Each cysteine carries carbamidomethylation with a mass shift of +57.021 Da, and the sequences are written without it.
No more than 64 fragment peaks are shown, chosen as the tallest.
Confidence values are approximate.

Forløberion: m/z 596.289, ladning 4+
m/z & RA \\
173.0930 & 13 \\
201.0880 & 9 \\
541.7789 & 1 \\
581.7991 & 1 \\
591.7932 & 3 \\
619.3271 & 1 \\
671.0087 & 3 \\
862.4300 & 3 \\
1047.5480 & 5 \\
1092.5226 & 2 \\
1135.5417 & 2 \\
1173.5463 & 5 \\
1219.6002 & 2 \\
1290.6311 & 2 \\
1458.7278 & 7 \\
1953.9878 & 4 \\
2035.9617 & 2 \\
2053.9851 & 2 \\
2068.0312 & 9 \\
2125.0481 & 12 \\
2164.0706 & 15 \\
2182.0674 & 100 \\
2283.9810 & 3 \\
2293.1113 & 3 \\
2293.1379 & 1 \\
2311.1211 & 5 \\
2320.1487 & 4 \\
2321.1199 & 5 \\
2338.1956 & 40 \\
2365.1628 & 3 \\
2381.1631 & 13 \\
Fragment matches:
mz,ion
173.09,a2
201.09,b2
591.79,precursor-H2O 4+
671.01,y22 3+
862.43,y8
1047.55,y10
1092.52,b14
1219.60,y12
1290.63,y13
1458.73,y15
1953.99,y21
2068.03,y23
2125.05,y24
2164.07,y25-H2O
2182.07,y25
2293.11,y26-H2O
2311.12,y26
Best match: AEGGGGGGRPGAPAAGDGKTEQKGGDK - 90%
PTMs: none; Elemental formula: C95H156N34O38; Backbone bonds with an ion: 11 of 26; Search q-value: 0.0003; Taxon: Homo sapiens; Order not shown by the fragments: G7-A12, P13-A14, G16-D17, G18-K19, T20-K27

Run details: Sample source (organism): Homo sapiens. Protease: trypsin. Recorded on Orbitrap Exploris 480. Fragments with a clear isotope pattern were recalculated as singly charged ions.